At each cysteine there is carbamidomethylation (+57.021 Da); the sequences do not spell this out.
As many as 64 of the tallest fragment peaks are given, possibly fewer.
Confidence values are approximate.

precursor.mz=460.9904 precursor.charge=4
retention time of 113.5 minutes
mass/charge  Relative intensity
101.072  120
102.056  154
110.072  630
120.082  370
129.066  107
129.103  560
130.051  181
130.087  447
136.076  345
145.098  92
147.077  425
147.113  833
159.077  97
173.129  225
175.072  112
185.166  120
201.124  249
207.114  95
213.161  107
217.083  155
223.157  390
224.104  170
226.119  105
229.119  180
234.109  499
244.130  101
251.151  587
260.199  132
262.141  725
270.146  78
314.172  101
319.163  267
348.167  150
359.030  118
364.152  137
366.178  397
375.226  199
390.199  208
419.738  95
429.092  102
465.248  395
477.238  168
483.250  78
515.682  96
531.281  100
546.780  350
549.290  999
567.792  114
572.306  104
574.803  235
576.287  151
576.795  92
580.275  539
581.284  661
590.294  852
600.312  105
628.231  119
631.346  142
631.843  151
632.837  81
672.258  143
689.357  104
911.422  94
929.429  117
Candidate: HLDVDLDRQSLSSIDK - 0.90
Elemental formula: C77H129N23O29
Monoisotopic mass: 1839.9327 Da
Precursor mass error: -0.1 ppm
Matched intensity: 67%
Precursor neutral mass: 1839.932 Da
Annotated peaks:
ion	m/z
y5	549.290
b10++	590.294
y1	147.113
y2	262.141
b10-H2O++	581.284
imm. H	110.072
b2	251.151
y1-H2O	129.103
b5	580.275
y1-NH3	130.087
int(SS-CO)	147.077
b3	366.178
b4	465.248
a2	223.157
b9++	546.780
int(SL)	201.124
y10++	574.803
int(SL-CO)	173.129
y3	375.226
int(LD)	229.119
y11++ iso1	631.843
b3-H2O	348.167
y11++	631.346
imm. Q	101.072
int(SS)	175.072
y2-H2O	244.130
y5-H2O	531.281

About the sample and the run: The sample was sourced from Homo sapiens. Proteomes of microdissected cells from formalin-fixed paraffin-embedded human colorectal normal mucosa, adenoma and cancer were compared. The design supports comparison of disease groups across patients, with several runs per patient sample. Recorded for this sample: material: colorectal tissue, microdissected cells (FFPE); clinical group: adenoma. Protease for the digest: trypsin. Fragmentation = HCD.